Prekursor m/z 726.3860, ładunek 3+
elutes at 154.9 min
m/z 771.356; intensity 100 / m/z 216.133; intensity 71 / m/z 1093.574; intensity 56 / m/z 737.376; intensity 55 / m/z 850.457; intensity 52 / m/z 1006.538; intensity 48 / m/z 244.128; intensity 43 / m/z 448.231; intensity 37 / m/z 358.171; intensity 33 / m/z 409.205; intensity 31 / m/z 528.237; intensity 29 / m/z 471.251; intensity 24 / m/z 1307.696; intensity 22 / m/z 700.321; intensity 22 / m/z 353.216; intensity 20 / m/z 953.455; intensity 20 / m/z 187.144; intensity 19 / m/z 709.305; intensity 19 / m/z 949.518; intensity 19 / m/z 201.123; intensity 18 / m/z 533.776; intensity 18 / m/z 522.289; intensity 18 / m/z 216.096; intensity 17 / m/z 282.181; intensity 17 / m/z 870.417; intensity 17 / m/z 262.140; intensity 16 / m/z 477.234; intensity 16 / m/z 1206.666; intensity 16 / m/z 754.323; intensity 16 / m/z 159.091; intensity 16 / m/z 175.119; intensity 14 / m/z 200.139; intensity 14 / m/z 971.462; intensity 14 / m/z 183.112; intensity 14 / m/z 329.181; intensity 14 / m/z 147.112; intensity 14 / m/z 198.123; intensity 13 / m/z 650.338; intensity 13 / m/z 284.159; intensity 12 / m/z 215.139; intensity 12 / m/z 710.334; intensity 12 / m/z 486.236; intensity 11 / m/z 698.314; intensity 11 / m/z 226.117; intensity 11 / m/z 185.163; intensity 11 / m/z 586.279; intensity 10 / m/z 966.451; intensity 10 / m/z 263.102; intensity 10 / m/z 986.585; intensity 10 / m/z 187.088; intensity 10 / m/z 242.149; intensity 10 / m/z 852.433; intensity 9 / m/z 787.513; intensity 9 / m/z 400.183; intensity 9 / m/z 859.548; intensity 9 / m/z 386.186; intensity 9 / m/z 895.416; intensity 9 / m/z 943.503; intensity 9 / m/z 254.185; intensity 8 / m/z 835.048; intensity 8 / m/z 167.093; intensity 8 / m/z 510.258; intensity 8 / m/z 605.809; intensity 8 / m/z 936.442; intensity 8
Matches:
1. [+57.0215]-SVNIDNAVTLSGVISQIFDK, more likely than not
Ions assigned: y1 = 147.112 | internal VT-H2O = 183.112 | internal VT = 201.123 | internal SQ = 216.096 | a2 = 216.133 | b2-H2O = 226.117 | internal QI = 242.149 | b2 = 244.128 | y2 = 262.140 | internal FD = 263.102 | internal ISQ = 329.181 | b3 = 358.171 | y3 = 409.205 | b4 = 471.251 | y4 = 522.289 | b5 = 586.279 | y5 = 650.338 | b6 = 700.321 | y6 = 737.376 | b7-NH3 = 754.323 | b7 = 771.356 | y7 = 850.457 | b8-H2O = 852.433 | b8 = 870.417 | y8 = 949.518 | b9-H2O = 953.455 | b9 = 971.462 | y9 = 1006.538 | y10 = 1093.574 | y11 = 1206.666 | y12 = 1307.696

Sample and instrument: The sample is from Arabidopsis thaliana. Purified TPLATE complex crosslinked with DSSO in solution, reduced, alkylated, Trypsin/LysC digested; nanoLC on 50 cm μPAC C18 column, Orbitrap Fusion Lumos data-dependent acquisition with stepped HCD. The peptides result from digestion with trypsin.